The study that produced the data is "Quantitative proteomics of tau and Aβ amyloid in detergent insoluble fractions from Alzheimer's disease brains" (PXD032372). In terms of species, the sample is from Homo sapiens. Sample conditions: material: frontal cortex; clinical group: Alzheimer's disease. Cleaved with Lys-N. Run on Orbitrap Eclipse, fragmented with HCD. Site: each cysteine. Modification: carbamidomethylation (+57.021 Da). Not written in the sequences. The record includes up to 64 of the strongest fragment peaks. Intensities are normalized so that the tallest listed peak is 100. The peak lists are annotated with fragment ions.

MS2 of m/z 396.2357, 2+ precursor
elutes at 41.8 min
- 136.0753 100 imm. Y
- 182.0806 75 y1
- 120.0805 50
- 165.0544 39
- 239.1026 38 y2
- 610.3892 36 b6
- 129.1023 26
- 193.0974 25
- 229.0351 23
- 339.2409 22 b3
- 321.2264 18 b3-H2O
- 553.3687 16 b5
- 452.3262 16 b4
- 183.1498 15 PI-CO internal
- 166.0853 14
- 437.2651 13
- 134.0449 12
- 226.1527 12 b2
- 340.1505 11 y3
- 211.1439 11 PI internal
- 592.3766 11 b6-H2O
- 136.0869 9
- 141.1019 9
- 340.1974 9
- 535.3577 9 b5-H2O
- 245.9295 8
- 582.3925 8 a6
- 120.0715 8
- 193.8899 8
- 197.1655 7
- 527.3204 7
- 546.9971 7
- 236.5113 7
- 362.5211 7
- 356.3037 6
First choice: KPIITGY
Confidence in the match: 99%
Molecular formula: C38H62N8O10 | Theoretical neutral mass: 790.4589 Da | Precursor mass error: -2.6 ppm | Backbone bonds with an ion: 5 of 6 | Residues the ladder does not order: K1-P2